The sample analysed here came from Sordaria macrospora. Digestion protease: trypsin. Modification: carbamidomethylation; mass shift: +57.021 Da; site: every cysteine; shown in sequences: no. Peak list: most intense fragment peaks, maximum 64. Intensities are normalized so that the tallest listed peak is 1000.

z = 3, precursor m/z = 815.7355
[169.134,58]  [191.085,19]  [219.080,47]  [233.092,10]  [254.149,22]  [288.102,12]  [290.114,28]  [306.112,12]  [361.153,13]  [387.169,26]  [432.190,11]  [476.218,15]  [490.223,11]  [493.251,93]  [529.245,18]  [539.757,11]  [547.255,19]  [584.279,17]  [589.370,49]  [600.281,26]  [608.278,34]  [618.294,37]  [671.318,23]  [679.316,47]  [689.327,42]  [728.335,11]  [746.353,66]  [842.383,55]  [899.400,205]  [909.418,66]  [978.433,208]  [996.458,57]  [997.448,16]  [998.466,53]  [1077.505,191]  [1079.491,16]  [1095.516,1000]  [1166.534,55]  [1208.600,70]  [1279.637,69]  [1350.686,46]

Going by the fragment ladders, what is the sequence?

Precursor m/z 815.7355, charge 3+, neutral mass 2444.185 Da.

The y series is read from the C-terminus and starts from water plus a proton (19.018):
y ion 493.251: +474.233 = an unread stretch
y ion 608.278: +115.027 = D
y ion 679.316: +71.038 = A
y ion 842.383: +163.067 = Y
y ion 899.400: +57.017 = G
y ion 998.466: +99.066 = V
y ion 1208.600: +210.134 = possibly L/I + P
y ion 1279.637: +71.037 = A
From the last y ion to the whole peptide (MH+): 1165.55 = an unread stretch

b ladder as read from the N-terminus, with a proton (1.007) as the base:
b2 219.080: +218.073 = possibly A + M(+15.99), or M + S
b3 306.112: +87.032 = S
b5 476.218: +170.106 = possibly A + V, or G + L/I
b6 547.255: +71.037 = A
b7 618.294: +71.039 = A
b8 689.327: +71.033 = A
b9 746.353: +57.026 = G
b10 909.418: +163.065 = Y
b11 996.458: +87.040 = S
b12 1095.516: +99.058 = V
b13 1166.534: +71.018 = A

Combined: [218.073 Da]S[170.106 Da]AAAGYSVAA[210.134 Da]VGYAD[474.233 Da]. These steps give only the mass of each gap.

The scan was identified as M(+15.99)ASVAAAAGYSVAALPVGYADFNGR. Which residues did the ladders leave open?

218.073 = M(+15.99)A (calculated 218.073)
170.106 = VA (calculated 170.106)
210.134 = LP (calculated 210.137)
474.233 = FNGR (calculated 474.234)
Whole peptide: calculated 2444.179 Da, measured 2444.185.

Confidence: 0.99
Identified fragments: a2 (191.085) | b2 (219.080) | internal PVG (254.149) | b3-18 (288.102) | b3 (306.112) | b4-18 (387.169) | b5 (476.218) | y4 (493.251) | b6-18 (529.245) | y10-17^2 (539.757) | b6 (547.255) | b7-18 (600.281) | y5 (608.278) | b7 (618.294) | b8-18 (671.318) | y6 (679.316) | b8 (689.327) | b9-18 (728.335) | b9 (746.353) | y7 (842.383) | y8 (899.400) | b10 (909.418) | b11-18 (978.433) | b11 (996.458) | y9 (998.466) | b12-18 (1077.505) | b12 (1095.516) | b13 (1166.534) | y11 (1208.600) | y12 (1279.637) | b15 (1350.686)